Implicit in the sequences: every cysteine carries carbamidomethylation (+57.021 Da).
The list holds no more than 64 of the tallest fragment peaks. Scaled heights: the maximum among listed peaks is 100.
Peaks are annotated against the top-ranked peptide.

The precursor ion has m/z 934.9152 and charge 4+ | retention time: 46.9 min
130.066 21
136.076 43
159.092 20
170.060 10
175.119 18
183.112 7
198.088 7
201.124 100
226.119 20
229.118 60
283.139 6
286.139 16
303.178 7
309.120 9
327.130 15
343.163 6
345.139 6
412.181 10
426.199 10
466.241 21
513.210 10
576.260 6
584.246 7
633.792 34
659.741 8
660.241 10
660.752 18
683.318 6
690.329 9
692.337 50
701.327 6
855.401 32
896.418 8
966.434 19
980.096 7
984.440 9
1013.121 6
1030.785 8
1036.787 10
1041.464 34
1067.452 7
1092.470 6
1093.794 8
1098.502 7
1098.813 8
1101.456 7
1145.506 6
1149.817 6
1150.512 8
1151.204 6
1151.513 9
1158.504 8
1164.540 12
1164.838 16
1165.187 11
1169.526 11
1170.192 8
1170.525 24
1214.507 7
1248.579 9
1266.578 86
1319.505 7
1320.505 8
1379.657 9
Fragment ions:
| m/z | ion |
|---|---|
| 175.119 | y1+ +R |
| 303.178 | y2+ +Q |
| 466.241 | y3+ +Y |
| 692.337 | y5+ +PE |
| 855.401 | y6+ +Y |
| 984.440 | y7+ +E |
| 1041.464 | y8+ +G |
| 1169.526 | y9+ +Q |
| 1266.578 | y10+ +P |
| 633.792 | y10++ |
| 1379.657 | y11+ +L |
| 690.329 | y11++ |
| 1170.192 | y29+++ |
| 229.118 | b2+ +VE |
| 286.139 | b3+ +G |
| 343.163 | b4+ +G |
| 701.327 | b7+ +TWA |
| 966.434 | y7-H2O+ |
| 1151.513 | y9-H2O+ |
| 576.260 | y9-H2O++ |
| 426.199 | b5-H2O+ |
| 683.318 | b7-H2O+ |
| 201.124 | a2+ |
| 226.119 | internal PQ |
| 283.139 | internal PQG |
| 345.139 | internal EGGT |
| 412.181 | internal PQGE |
| 136.076 | Imm-Y |
| 159.092 | Imm-W |
| 1170.525 | y29+++ iso1 |
Rank 1: VEGGTWAVYERPNFAGYMYILPQGEYPEYQR plus an iron(III) ion in place of three protons (+52.911 Da), site not determined 0.90
Neutral mass: 3735.632 Da

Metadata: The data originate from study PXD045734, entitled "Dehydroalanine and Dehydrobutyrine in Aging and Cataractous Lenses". Organism of origin: Homo sapiens. Lens regions homogenized and split into water-soluble, urea-soluble and urea-insoluble fractions; reduced, alkylated, trypsin-digested, STAGE-tip cleaned; nanoLC C18 90-min gradient, Q Exactive Plus, data-dependent HCD MS/MS. Experimental condition: material: lens fiber cells; extract: urea-insoluble fraction. Proteins were proteolysed with trypsin. Precursor fragmentation: HCD.